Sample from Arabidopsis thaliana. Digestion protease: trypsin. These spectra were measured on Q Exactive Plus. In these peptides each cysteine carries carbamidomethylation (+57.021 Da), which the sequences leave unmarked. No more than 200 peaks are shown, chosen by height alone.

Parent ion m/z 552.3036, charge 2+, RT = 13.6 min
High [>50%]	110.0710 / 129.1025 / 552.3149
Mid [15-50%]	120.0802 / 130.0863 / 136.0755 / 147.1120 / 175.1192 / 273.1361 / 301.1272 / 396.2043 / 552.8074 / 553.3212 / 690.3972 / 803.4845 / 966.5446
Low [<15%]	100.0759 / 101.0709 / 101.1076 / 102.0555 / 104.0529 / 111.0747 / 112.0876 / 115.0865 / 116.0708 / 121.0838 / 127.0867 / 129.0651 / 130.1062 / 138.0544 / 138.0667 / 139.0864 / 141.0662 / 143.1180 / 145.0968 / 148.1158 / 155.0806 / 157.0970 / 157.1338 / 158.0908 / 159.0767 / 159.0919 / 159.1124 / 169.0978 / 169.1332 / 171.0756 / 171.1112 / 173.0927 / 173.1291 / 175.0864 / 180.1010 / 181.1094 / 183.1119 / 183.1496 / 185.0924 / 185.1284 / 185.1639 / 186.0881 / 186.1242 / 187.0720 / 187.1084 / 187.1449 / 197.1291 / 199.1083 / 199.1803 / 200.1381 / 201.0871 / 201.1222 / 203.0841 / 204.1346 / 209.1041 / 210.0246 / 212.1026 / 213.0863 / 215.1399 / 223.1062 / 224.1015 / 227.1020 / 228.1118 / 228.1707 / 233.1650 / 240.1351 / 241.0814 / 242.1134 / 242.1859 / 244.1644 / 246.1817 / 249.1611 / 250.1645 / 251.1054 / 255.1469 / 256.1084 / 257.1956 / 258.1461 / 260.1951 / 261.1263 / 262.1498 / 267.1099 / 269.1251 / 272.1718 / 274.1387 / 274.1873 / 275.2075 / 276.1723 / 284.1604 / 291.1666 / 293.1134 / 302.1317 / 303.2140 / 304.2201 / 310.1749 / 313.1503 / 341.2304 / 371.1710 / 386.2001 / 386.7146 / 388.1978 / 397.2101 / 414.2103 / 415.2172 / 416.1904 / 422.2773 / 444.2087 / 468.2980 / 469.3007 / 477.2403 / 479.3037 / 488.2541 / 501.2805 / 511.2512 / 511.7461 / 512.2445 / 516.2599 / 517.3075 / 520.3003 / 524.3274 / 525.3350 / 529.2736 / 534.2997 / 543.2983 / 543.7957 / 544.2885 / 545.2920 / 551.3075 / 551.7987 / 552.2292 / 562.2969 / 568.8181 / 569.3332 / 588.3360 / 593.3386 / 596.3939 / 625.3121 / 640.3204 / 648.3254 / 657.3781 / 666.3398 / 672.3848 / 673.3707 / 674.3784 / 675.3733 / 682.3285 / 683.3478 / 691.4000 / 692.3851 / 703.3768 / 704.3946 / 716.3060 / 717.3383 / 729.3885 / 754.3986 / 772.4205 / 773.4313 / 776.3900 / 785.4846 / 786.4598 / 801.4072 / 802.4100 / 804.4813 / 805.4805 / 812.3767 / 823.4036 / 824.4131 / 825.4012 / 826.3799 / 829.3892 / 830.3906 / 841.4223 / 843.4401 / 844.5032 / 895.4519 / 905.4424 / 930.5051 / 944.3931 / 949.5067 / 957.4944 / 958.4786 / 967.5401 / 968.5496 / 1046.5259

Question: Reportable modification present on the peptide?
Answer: None.

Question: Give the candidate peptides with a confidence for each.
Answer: HYLPNGFKK (prob. 0.99)

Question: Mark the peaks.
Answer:
101.1076 → immonium K
110.0710 → immonium H
111.0747 → immonium H iso1
120.0802 → immonium F
121.0838 → immonium F iso1
129.1025 → y1-H2O
130.0863 → y1-NH3
130.1062 → y1-H2O iso1
136.0755 → immonium Y
147.1120 → y1
148.1158 → y1 iso1
212.1026 → int PN
257.1956 → y2-H2O
269.1251 → int PNG
273.1361 → a2
274.1387 → a2 iso1
275.2075 → y2
276.1723 → int FK
301.1272 → b2
302.1317 → b2 iso1
396.2043 → b3-H2O
397.2101 → b3-H2O iso1
414.2103 → b3
415.2172 → b3 iso1
416.1904 → int PNGF
422.2773 → y3
479.3037 → y4
488.2541 → int YLPN
543.2983 → precursor-H2O++
543.7957 → precursor-NH3++
544.2885 → int PNGFK
545.2920 → int PNGFK iso1
593.3386 → y5
625.3121 → b5
673.3707 → y6-NH3
682.3285 → b6
690.3972 → y6
691.4000 → y6 iso1
786.4598 → y7-NH3
801.4072 → a7
802.4100 → a7 iso1
803.4845 → y7
804.4813 → y7 iso1
805.4805 → y7 iso2
812.3767 → b7-NH3
829.3892 → b7
830.3906 → b7 iso1
949.5067 → y8-NH3
957.4944 → b8
966.5446 → y8
967.5401 → y8 iso1
968.5496 → y8 iso2

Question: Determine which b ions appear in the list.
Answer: b2, b3, b5, b6, b7 and b8.